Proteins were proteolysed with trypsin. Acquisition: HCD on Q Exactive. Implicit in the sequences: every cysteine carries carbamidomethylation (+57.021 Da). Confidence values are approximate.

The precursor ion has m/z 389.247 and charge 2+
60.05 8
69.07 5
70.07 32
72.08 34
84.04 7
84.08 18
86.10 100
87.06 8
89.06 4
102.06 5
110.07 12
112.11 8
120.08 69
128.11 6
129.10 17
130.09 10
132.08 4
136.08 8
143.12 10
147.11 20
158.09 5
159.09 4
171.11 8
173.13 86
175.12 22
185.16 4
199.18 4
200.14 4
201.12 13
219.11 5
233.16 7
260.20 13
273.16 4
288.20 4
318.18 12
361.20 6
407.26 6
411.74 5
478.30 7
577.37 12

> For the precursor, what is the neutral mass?
776.479 Da, i.e. (m/z − 1.00728) × 2.

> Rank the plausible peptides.
SIVAFLK - 99%

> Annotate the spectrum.
a1 at 60.05, imm(V) at 72.08, imm(K-NH3) at 84.08, imm(L/I) at 86.10, imm(F) at 120.08, y1-H2O at 129.10, y1-NH3 at 130.09, int VA-CO at 143.12, y1 at 147.11, int VA at 171.11, a2 at 173.13, b2 at 201.12, int AF at 219.11, y2 at 260.20, int VAF at 318.18, y3 at 407.26, y4 at 478.30, y5 at 577.37

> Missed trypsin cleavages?
None present.